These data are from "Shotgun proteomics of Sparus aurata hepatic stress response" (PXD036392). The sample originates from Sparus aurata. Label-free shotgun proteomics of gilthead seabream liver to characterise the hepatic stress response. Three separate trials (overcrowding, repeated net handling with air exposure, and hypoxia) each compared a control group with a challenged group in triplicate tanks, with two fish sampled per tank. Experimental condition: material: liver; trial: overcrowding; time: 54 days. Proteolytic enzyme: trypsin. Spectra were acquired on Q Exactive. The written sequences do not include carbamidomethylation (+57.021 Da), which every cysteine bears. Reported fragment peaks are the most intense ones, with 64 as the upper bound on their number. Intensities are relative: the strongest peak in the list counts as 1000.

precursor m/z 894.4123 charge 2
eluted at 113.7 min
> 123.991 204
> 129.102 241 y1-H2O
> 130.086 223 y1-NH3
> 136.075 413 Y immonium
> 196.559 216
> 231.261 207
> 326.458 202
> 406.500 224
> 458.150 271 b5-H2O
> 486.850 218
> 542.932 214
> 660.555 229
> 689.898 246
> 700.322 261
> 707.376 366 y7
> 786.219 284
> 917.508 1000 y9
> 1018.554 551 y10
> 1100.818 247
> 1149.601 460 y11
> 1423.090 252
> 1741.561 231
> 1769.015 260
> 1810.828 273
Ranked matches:
1) DGSTDYMTPLGMSSVVK, 90%
Chemical formula: C75H122N18O28S2; Precursor error: -0.9 ppm; Matched intensity: 48%; Cleavages seen: 4 of 16; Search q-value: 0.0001; Protein match: Renalase, FAD-dependent amine oxidase (RNLS, A0A671XG29); Position in protein: 100-116; Species: Sparus aurata; Measured neutral mass: 1786.810 Da; Order taken from the database: D1-Y6, P9-L10, G11-K17